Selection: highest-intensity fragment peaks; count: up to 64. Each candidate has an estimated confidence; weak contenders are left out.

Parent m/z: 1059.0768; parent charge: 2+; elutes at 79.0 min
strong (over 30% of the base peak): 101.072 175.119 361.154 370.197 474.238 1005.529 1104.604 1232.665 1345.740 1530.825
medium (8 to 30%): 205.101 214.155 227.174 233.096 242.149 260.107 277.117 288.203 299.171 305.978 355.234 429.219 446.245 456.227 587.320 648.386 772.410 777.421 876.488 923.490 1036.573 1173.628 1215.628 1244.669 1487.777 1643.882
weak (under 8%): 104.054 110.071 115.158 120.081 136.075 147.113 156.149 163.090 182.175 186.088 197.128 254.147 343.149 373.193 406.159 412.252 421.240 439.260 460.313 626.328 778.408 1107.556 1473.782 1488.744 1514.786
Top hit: TMQLLGQLQVEVENFVLR (confidence 99%)
Mods: none
Molecular formula: C94H157N25O28S
Protein match: Vacuolar protein sorting-associated protein 52 homolog (VPS52, Q8N1B4)
Organism: Homo sapiens
Precursor neutral mass: 2116.139 Da
Residues whose order the peaks leave open: T1-M2, N14-V16
Marked peaks: [(175.119, "y(1)"), (288.203, "y(2)"), (648.386, "y(5)"), (777.421, "y(6)"), (876.488, "y(7)"), (1005.529, "y(8)"), (1104.604, "y(9)"), (1232.665, "y(10)"), (1345.740, "y(11)"), (1473.782, "y(12)"), (1530.825, "y(13)"), (1643.882, "y(14)"), (233.096, "b(2)"), (361.154, "b(3)"), (474.238, "b(4)"), (587.320, "b(5)"), (772.410, "b(7)"), (1215.628, "y(10)-NH3"), (343.149, "b(3)-H2O"), (456.227, "b(4)-H2O"), (626.328, "b(6)-H2O"), (205.101, "a(2)"), (446.245, "a(4)"), (186.088, "int(GQ)"), (214.155, "int(QL-CO)"), (227.174, "int(LL)"), (242.149, "int(QL)"), (260.107, "int(MQ)"), (299.171, "int(LGQ)"), (355.234, "int(QLL)"), (373.193, "int(MQL)"), (412.252, "int(QLLG)"), (101.072, "immonium Q"), (104.054, "immonium M"), (120.081, "immonium F")]

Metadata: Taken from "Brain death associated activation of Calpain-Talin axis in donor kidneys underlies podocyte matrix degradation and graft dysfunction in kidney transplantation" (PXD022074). The sample material stems from Homo sapiens. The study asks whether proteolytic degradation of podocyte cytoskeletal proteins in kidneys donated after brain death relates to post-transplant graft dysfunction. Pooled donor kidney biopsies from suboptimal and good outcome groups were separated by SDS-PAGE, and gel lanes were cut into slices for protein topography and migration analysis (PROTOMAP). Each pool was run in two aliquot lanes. Proteins were cut into peptides with trypsin. The instrument was Q Exactive HF.